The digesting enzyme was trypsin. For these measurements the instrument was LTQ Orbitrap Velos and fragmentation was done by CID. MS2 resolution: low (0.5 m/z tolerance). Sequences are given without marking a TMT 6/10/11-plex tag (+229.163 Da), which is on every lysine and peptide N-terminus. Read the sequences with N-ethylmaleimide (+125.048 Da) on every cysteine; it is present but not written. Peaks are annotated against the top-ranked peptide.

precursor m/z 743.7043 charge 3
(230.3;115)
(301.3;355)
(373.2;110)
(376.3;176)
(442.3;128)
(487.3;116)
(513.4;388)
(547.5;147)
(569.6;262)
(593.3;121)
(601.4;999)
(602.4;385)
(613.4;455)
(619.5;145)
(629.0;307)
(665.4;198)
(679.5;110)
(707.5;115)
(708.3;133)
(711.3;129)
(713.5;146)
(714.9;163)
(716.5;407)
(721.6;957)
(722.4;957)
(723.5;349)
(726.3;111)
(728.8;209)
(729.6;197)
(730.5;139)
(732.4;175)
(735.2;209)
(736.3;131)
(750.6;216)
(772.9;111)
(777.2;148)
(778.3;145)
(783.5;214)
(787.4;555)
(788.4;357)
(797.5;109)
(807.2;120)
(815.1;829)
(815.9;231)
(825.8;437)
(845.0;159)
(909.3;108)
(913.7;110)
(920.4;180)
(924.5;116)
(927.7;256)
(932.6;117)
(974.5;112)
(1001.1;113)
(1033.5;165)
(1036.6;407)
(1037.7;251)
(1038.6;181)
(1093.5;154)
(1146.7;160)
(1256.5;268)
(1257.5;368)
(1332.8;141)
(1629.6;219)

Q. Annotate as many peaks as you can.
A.
376.3  y1 +K
601.4  y3 +PQ
301.3  y3²⁺
787.4  y5 +GE
777.2  b4
1036.6  b6 +MQ
1093.5  b7 +G
547.5  b7²⁺
1256.5  b8 +Y
629.0  b8²⁺
721.6  b9²⁺ +W
750.6  b10²⁺ +G
815.1  b11²⁺ +E
927.7  b13²⁺ +PQ
487.3  y2-NH3 or y6²⁺
602.4  y3 13C
788.4  y5 13C
1037.7  b6 13C

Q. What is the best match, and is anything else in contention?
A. GYCVMQGYWGEPQK
Estimated probability: 99%

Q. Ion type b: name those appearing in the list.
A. b4, b6, b7, b8, b9, b10, b11 and b13.